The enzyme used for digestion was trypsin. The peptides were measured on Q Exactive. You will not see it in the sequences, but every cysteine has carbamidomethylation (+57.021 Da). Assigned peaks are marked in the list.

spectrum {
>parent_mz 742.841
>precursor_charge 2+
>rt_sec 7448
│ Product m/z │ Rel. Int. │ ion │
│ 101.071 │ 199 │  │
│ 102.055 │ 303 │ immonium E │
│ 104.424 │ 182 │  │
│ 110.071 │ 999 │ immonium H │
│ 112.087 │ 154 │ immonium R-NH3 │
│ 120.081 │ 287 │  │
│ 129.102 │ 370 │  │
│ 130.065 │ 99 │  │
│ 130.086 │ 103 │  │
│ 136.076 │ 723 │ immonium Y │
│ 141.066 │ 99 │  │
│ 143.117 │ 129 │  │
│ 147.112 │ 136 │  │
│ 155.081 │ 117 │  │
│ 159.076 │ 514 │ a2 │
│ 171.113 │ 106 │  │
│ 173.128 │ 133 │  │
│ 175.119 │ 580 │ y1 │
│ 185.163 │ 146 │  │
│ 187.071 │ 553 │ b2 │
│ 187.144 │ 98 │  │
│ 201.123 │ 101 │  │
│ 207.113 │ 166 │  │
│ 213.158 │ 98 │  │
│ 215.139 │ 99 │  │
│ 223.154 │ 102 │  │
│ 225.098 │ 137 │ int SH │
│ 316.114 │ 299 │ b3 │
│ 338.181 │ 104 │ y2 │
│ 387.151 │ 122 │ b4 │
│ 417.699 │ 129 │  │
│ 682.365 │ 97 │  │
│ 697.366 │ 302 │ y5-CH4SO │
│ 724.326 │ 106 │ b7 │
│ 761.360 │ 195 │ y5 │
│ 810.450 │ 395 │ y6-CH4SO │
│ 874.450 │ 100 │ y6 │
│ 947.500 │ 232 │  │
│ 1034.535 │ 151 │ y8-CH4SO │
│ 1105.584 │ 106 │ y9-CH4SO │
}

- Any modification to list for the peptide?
  Yes, the peptide carries oxidation on M9.

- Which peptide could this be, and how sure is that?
  DAEASHLYM(+15.99)LYR (prob. 0.90)

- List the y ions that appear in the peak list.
  y1, y2, y5 and y6.

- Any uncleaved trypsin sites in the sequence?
  No missed sites.

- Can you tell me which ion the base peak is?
  That peak, m/z 110.071, is immonium H: the immonium ion of histidine.